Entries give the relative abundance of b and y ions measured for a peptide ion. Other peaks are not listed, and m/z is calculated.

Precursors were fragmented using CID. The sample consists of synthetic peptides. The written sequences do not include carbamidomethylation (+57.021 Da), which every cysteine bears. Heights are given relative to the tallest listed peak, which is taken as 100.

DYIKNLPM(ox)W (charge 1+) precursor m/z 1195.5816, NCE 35
mz[392.182]=4 = b3;
mz[449.185]=26 = y3;
mz[520.277]=4 = b4;
mz[562.269]=10 = y4;
mz[634.320]=14 = b5;
mz[676.312]=4 = y5;
mz[747.404]=100 = b6;
mz[804.407]=18 = y6;
mz[844.456]=4 = b7;
mz[917.491]=10 = y7;
mz[991.492]=19 = b8;
mz[1080.555]=18 = y8

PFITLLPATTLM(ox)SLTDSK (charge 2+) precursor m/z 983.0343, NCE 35
mz[358.213]=4 = b3;
mz[450.219]=1 = y4;
mz[459.260]=4 = b4;
mz[572.344]=14 = b5;
mz[650.336]=3 = y6;
mz[685.428]=37 = b6;
mz[782.481]=1 = b7;
mz[797.371]=2 = y7;
mz[853.518]=2 = b8;
mz[910.455]=2 = y8;
mz[954.566]=2 = b9;
mz[1011.503]=3 = y9;
mz[1112.550]=3 = y10;
mz[1183.588]=2 = y11;
mz[1280.640]=100 = y12;
mz[1393.724]=16 = y13;
mz[1506.808]=2 = y14;
mz[1607.856]=3 = y15

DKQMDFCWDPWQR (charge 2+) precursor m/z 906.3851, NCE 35
mz[372.188]=2 = b3;
mz[503.228]=4 = b4;
mz[586.310]=100 = y4;
mz[618.255]=14 = b5;
mz[655.275]=2 = y9++;
mz[701.337]=10 = y5;
mz[765.324]=5 = b6;
mz[784.824]=1 = y11++;
mz[819.329]=2 = b12++;
mz[848.872]=20 = y12++;
mz[887.416]=9 = y6;
mz[925.354]=2 = b7;
mz[1047.447]=11 = y7;
mz[1111.434]=8 = b8;
mz[1194.515]=22 = y8;
mz[1226.460]=57 = b9;
mz[1309.542]=9 = y9;
mz[1440.582]=7 = y10;
mz[1568.641]=3 = y11;
mz[1637.651]=2 = b12

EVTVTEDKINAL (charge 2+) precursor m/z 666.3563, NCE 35
mz[203.139]=5 = y2;
mz[229.118]=7 = b2;
mz[317.182]=6 = y3;
mz[330.166]=6 = b3;
mz[429.234]=7 = b4;
mz[430.266]=5 = y4;
mz[451.727]=2 = b8++;
mz[452.243]=5 = y8++;
mz[501.777]=5 = y9++;
mz[508.269]=3 = b9++;
mz[530.282]=8 = b5;
mz[552.301]=17 = y10++;
mz[558.361]=6 = y5;
mz[565.290]=15 = b10++;
mz[600.809]=100 = b11++;
mz[601.835]=39 = y11++;
mz[659.325]=2 = b6;
mz[673.388]=10 = y6;
mz[774.352]=11 = b7;
mz[802.430]=20 = y7;
mz[902.447]=6 = b8;
mz[903.478]=53 = y8;
mz[1002.547]=11 = y9;
mz[1015.531]=19 = b9;
mz[1103.594]=18 = y10;
mz[1129.573]=15 = b10;
mz[1200.611]=5 = b11;
mz[1202.663]=2 = y11